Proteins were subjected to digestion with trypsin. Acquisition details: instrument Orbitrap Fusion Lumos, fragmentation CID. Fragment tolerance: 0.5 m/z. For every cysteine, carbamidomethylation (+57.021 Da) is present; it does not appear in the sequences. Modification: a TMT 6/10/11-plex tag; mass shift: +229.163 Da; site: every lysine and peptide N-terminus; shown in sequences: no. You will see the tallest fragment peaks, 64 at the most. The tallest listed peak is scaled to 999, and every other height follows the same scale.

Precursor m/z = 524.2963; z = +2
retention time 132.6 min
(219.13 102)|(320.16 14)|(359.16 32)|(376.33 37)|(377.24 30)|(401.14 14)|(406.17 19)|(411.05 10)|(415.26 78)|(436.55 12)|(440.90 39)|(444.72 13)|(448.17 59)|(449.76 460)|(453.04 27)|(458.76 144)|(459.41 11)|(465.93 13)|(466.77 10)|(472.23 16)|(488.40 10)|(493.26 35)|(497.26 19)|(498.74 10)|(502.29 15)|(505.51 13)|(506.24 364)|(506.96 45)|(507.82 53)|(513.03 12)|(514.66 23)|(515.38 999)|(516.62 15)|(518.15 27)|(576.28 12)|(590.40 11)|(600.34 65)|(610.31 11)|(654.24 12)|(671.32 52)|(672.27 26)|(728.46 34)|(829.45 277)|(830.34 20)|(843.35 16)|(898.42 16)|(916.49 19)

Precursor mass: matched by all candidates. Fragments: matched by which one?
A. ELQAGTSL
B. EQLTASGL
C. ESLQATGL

A. The number of matched b and y ions is 12 for A, 4 for B and 2 for C.

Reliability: confident
Ions assigned:
y2: 219.13
y5: 448.17
b3: 600.34
b5: 728.46
b6: 829.45
p-H2O(2+): 515.38
b6 13C: 830.34